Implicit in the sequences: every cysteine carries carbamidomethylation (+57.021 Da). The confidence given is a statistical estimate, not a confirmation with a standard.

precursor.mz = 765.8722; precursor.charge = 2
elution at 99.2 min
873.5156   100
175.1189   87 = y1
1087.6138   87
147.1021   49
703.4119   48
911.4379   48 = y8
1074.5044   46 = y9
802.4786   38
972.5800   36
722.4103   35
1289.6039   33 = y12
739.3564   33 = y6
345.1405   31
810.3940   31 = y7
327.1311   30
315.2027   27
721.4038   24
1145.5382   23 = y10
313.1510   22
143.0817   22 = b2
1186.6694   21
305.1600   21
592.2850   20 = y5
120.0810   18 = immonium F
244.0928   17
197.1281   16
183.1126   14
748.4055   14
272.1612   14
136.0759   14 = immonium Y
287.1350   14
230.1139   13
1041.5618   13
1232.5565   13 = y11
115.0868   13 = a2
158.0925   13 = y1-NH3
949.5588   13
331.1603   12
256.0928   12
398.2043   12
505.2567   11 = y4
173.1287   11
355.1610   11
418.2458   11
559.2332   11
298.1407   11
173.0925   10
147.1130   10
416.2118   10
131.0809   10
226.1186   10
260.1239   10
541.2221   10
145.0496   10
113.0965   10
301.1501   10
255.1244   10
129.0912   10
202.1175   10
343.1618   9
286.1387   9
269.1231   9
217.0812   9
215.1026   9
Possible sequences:
1) AAVGSAYTAFSGCLR | 99%
PTMs: only the fixed ones | Theoretical neutral mass: 1529.7297 Da | Mass error: +0.1 ppm | Intensity explained: 31% | Bond coverage: 11 of 14 | Protein match: Tetratricopeptide repeat protein 29 (p44, A9ZPM1) | Location: 299-313 | Residues whose order the peaks leave open: G12-L14

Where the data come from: Biological source: Chlamydomonas reinhardtii. Recorded for this sample: strain: 21gr (CC-1690, mt+); genotype: wild type; material: cilia. Cleavage enzyme: trypsin. Instrument: Q Exactive HF; fragmentation: HCD.